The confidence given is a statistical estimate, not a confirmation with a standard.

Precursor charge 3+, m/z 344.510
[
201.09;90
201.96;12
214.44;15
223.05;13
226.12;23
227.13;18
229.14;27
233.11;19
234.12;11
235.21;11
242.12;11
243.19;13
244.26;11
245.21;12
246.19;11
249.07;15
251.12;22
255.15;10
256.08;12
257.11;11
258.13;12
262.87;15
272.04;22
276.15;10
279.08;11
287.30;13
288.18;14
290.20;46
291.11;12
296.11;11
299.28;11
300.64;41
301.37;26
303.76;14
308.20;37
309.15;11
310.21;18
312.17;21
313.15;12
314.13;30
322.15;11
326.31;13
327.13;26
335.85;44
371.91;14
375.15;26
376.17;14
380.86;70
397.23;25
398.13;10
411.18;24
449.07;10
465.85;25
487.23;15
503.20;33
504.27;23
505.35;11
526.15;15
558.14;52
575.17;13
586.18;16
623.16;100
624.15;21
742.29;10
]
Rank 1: TGIHPESYK (98%)
Formula: C46H70N12O15; Monoisotopic mass: 1030.5084 Da; Share of listed intensity explained: 23%; Species: Bacillus subtilis; Neutral mass: 1030.508 Da; Order not fixed by the main ion series: G2-I3, Y8-K9
Identified fragments:
623.16 y5
380.86 y6^2
465.85 y8^2
397.23 y3
272.04 b3
312.17 y5^2
624.15 y5 isotope
310.21 y2
526.15 y4

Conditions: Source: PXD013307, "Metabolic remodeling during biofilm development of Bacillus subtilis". The sample analysed here came from Bacillus subtilis subsp. subtilis NCIB 3610 = ATCC 6051 = DSM 10. Experimental condition: strain: NCIB 3610; material: pellicle biofilm cells; time: 32 h. Digestion of the proteins employed trypsin. How were the ions fragmented? By HCD. Fragment masses are of low resolution, good to about 0.5 m/z.